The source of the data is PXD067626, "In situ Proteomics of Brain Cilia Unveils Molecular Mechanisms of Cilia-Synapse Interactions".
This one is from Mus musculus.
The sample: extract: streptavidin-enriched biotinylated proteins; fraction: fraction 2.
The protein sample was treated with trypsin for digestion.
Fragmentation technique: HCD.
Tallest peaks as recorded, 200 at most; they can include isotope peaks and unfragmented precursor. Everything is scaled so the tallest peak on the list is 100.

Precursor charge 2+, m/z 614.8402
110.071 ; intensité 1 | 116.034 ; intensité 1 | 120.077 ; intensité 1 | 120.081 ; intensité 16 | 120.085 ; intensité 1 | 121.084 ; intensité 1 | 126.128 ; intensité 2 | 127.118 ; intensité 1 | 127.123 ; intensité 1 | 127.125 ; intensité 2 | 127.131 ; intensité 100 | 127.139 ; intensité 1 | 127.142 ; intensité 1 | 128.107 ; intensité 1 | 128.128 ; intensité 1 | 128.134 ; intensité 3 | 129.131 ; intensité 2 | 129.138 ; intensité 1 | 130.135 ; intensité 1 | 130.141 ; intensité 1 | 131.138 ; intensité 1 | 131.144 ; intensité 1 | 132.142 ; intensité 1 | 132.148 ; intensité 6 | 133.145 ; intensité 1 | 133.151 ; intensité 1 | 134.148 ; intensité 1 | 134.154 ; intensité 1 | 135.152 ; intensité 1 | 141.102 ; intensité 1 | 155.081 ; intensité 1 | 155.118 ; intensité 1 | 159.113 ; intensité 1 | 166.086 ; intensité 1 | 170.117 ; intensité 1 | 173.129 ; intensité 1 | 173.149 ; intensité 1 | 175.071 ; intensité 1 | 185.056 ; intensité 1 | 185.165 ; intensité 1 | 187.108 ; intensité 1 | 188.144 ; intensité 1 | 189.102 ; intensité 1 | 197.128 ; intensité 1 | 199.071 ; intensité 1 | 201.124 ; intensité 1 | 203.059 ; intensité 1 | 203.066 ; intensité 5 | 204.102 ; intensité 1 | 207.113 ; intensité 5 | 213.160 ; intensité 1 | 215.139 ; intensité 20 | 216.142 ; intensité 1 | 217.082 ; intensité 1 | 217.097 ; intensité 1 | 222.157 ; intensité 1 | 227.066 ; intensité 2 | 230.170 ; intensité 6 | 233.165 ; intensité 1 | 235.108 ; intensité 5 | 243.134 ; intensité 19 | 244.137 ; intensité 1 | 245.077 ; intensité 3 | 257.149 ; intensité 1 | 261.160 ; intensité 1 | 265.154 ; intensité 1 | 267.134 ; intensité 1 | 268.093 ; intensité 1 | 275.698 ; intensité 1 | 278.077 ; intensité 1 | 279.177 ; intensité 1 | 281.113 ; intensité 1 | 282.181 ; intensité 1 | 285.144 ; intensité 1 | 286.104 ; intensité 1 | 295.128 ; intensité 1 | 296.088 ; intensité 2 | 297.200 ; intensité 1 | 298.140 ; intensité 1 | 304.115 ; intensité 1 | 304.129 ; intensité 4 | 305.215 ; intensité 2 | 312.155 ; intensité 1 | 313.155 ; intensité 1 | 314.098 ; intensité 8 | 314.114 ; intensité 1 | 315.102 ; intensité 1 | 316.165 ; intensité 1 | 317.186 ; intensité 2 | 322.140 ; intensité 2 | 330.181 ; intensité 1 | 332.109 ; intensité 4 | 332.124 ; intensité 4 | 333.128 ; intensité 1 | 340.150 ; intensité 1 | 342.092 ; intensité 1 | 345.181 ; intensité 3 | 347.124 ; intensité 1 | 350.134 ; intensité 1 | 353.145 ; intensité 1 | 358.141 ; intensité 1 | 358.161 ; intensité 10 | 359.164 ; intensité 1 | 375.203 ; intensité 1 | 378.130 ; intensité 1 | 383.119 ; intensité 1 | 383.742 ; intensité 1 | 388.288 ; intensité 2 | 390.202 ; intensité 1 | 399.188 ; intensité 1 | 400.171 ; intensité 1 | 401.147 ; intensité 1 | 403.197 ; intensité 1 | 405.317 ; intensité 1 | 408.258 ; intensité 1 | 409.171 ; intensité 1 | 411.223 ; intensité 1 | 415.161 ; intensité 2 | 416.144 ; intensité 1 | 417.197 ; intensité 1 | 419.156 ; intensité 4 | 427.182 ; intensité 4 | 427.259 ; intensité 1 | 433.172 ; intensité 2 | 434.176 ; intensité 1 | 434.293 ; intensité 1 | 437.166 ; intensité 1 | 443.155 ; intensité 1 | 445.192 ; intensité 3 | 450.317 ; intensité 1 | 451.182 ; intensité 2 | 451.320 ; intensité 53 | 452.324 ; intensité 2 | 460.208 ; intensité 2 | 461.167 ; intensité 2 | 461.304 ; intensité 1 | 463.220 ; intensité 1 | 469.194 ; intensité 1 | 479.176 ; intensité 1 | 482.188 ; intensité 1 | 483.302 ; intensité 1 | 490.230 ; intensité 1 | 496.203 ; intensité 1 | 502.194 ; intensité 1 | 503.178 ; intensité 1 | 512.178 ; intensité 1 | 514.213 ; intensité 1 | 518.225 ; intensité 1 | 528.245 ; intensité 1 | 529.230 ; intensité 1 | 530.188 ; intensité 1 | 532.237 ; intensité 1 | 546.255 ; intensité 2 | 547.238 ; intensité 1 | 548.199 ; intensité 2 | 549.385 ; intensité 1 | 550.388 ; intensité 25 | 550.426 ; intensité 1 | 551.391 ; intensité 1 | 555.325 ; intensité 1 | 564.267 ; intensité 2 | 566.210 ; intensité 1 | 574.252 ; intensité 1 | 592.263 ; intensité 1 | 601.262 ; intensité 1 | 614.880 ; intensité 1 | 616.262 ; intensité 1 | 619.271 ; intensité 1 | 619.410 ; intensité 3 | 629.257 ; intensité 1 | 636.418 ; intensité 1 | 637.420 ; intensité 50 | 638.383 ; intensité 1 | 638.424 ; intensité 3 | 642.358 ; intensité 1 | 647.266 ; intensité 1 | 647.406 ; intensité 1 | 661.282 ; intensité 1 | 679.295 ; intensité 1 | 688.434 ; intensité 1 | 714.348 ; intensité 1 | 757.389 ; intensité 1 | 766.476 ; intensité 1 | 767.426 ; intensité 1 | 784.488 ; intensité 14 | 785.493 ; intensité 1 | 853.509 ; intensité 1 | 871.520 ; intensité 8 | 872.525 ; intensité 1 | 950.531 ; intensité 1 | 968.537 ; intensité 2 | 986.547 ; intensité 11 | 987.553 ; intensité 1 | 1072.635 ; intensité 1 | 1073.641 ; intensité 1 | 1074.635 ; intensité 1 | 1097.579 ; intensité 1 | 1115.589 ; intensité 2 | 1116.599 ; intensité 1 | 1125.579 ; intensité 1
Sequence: IEDSFSVK(tmtpro)
Reliability: 0.99
Molecular formula: C49[13C]7H90N10[15N]2O18; Monoisotopic mass: 1227.6672 Da; Error: -1.1 ppm; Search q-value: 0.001; Protein's organism: Bos taurus; Measured neutral mass: 1227.666 Da
Matched peaks:
- reporter, 127.13
- y1, 451.32
- y3, 637.42
- y2, 550.39
- a2, 215.14
- b2, 243.13
- F immonium, 120.08
- y4, 784.49
- y6, 986.55
- b3, 358.16
- y5, 871.52
- int(EDS-H2O), 314.10
- reporter, 132.15
- int(DS), 203.07
- int(SF-CO), 207.11
- int(SF), 235.11
- int(DSF-H2O), 332.12
- int(EDS), 332.11
- int(SFS-H2O), 304.13
- b4-H2O, 427.18
- reporter, 128.13
- b4, 445.19
- int(ED), 245.08
- y3 isotope, 638.42
- y3-H2O, 619.41
- reporter, 129.13
- reporter, 126.13
- cleaved tag, 305.22
- a5, 564.27
- y1 isotope, 452.32
- reporter, 127.13
- y7, 1115.59
- int(SFS), 322.14
- int(ED-H2O), 227.07
- y6-H2O, 968.54
- int(SF-H2O), 217.10
- int(DSF), 350.13
- y4 isotope, 785.49
- int(DSFS), 437.17
- y2 isotope, 551.39
- y5-H2O, 853.51
- y6 isotope, 987.55
- y4-H2O, 766.48
- int(DS-CO), 175.07
- reporter, 133.15
- reporter, 131.14
- int(EDSF), 479.18
- reporter, 132.14
- a4, 417.20
- int(SV-CO), 159.11
- reporter, 135.15
- b2 isotope, 244.14
- y5 isotope, 872.53
- y7-H2O, 1097.58
- reporter, 131.14
- reporter, 130.14
- reporter, 134.15
- reporter, 127.14
- int(SV), 187.11
- reporter, 130.14
- int(ED-CO), 217.08
- y4-H2O(2+), 383.74
- a2 isotope, 216.14
- reporter, 128.13
- b3 isotope, 359.16
- reporter, 129.14
- b3-H2O, 340.15
- reporter, 127.12
- y1-NH3, 434.29
- reporter, 133.15
- int(DSF-H2O) isotope, 333.13
- F immonium isotope, 121.08
- reporter, 134.15
- y5-H2O(2+), 427.26
- b5-H2O, 574.25
- b5, 592.26
- int(EDS-H2O) isotope, 315.10
- y7 isotope, 1116.60
- b6-H2O, 661.28
- int(DS-H2O), 185.06
- reporter, 127.12
- b6, 679.30